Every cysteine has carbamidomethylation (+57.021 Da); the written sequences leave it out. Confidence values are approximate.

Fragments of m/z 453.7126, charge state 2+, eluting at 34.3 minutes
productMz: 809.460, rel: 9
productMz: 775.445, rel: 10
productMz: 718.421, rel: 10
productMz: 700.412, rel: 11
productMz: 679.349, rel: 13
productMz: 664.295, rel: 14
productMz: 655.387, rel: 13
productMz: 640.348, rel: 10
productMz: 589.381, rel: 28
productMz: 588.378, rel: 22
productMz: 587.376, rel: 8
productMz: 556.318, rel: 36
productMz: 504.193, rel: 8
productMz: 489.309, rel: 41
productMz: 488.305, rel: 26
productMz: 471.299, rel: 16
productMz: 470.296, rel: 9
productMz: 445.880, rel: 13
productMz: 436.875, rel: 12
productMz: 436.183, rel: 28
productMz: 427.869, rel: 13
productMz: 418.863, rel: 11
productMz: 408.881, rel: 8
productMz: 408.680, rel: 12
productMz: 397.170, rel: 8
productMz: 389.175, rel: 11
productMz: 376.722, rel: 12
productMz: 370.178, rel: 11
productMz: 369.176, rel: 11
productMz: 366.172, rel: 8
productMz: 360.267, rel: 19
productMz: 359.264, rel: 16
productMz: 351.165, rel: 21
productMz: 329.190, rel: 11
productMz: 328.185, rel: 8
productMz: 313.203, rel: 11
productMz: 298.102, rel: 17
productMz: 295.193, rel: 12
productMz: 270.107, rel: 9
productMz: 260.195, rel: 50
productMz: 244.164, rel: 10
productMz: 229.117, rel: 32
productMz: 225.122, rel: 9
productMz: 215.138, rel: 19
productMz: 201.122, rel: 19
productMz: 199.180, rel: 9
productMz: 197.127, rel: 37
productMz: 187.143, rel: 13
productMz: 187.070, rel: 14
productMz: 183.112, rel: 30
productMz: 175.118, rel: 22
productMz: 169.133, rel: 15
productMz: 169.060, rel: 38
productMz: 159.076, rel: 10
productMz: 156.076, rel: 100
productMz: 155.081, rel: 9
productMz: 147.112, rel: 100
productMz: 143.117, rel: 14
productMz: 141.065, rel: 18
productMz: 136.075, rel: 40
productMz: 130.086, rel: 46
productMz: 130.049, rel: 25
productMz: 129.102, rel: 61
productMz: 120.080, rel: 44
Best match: ELDLCEK
Posterior probability: 85%
PTMs: only the fixed ones | Share of listed intensity explained: 21% | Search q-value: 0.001 | Protein: Titin (Ttn, A2ASS6) | Protein positions: 30876-30882
Identified fragments: y1-H2O 129.102, y1-NH3 130.086, y1 147.112, a2 215.138, b2-H2O 225.122, y3 436.183, y5 664.295

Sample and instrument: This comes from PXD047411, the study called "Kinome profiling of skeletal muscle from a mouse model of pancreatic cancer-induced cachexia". Species sampled: Mus musculus. Sample details: strain: C57BL/6J; material: quadriceps muscle; extract: multiplexed kinase inhibitor bead enrichment. Digestion enzyme: trypsin. The mass spectrometer used was Q Exactive HF, with HCD as the fragmentation method.